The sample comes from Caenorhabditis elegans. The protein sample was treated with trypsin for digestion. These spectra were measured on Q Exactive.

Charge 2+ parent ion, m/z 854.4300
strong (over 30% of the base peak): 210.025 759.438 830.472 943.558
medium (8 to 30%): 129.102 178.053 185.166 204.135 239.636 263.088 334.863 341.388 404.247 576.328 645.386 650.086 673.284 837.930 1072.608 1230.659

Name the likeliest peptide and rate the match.
MMTNGTEIAGGLGATVGK, 90%

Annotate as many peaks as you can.
y1-H2O = 129.102, y2 = 204.135, b2 = 263.088, y4 = 404.247, y7 = 645.386, y9 = 759.438, y10 = 830.472, y11 = 943.558, y12 = 1072.608, y14 = 1230.659

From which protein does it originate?
Alanine--glyoxylate aminotransferase (agxt-1, Q94055), residues 356 to 373.